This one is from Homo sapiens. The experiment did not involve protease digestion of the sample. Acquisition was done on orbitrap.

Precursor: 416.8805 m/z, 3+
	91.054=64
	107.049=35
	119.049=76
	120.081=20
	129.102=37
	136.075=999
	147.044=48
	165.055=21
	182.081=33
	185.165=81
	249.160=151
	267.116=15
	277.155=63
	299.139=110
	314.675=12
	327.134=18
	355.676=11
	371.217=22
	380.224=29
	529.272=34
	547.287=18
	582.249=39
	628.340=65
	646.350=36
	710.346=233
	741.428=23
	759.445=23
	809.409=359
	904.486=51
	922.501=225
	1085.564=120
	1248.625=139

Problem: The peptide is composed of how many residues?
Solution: It has 9 residues.

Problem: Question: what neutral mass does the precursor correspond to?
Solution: That works out to 1247.620 Da: (m/z − 1.00728) × 3.

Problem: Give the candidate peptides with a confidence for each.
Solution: YYLVKREDY
Posterior probability: 99%
Also possible: none found

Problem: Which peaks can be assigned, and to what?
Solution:
* 136.075 = immonium Y
* 182.081 = y1+
* 249.160 = internal YL-CO
* 277.155 = internal YL
* 299.139 = a2+
* 327.134 = b2+
* 355.676 = y5++
* 529.272 = internal KRED
* 582.249 = y4+
* 710.346 = y5+
* 809.409 = y6+
* 904.486 = y7-H2O+
* 922.501 = y7+
* 1085.564 = y8+
* 1248.625 = precursor+

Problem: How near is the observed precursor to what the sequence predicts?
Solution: Calculation gives m/z 416.8802, hence an error of +0.8 ppm.

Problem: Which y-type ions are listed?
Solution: y1, y4, y5, y6, y7 and y8.

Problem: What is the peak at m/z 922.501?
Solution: The m/z 922.501 peak is y7+, meaning the last 7 residues (LVKREDY), charge 1+.

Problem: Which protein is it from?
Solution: NADH dehydrogenase [ubiquinone] 1 subunit C2 (NDUFC2, O95298), residues 72 to 80 (other genes whose proteins hold it: 1).